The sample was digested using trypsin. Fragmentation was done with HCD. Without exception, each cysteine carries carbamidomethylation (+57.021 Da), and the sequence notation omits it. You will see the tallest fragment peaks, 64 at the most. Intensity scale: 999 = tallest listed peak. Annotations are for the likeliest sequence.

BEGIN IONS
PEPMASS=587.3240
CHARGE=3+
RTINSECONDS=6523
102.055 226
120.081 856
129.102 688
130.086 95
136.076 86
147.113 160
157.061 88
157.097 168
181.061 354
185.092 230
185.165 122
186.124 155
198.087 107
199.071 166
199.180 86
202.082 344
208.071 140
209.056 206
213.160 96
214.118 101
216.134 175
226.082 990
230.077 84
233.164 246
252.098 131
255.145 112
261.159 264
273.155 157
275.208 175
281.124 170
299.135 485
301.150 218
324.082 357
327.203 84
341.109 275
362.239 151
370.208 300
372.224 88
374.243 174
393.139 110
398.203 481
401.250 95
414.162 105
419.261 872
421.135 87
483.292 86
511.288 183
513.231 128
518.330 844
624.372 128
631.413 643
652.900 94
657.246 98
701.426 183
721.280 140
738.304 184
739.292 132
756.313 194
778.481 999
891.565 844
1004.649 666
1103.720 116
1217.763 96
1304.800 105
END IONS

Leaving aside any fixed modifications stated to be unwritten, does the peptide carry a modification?
Negative.

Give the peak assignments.
y1 +K (147.113) | y2 +K (275.208) | y3 +S (362.239) | y4 +G (419.261) | y5 +V (518.330) | y6 +L (631.413) | y7 +F (778.481) | y8 +L (891.565) | y9 +L (1004.649) | y10 +V (1103.720) | y11 +N (1217.763) | y12 +S (1304.800) | y12(2+) (652.900) | y13(2+) +P (701.426) | b6 (657.246) | b7 +V (756.313) | y1-18 (129.102) | y1-17 (130.086) | y4-18 (401.250) | b2-18 (226.082) | b3-18 (341.109) | b7-18 (738.304) | b7-17 (739.292) | a1 (102.055) | internal VG (157.097) | internal PS (185.092) | internal VL-28 (185.165) | internal NV-28 (186.124) | internal SN (202.082) | internal VL (213.160) | internal NV (214.118) | internal SK (216.134) | internal ND (230.077) | internal LF-28 (233.164) | internal GSK-18 (255.145) | internal LF (261.159) | internal GSK (273.155) | internal PSN-18 (281.124) | internal PSN (299.135) | internal SNV (301.150) | internal NVL (327.203) | internal VGSK (372.224) | internal LLF (374.243) | internal PSNV (398.203) | internal NDPS (414.162) | internal PSNVL (511.288) | internal PSNVLL (624.372) | F immonium (120.081)

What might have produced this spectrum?
ENDPSNVLLFLVGSKK - firm, 99%

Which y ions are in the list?
y1, y2, y3, y4, y5, y6, y7, y8, y9, y10, y11, y12 and y13.

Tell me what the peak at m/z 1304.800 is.
That's y12 at m/z 1304.800, in other words the last 12 residues (SNVLLFLVGSKK), charge 1+.

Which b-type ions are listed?
b6 and b7.

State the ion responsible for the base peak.
At m/z 778.481 the ion is y7, which denotes the last 7 residues (FLVGSKK), charge 1+.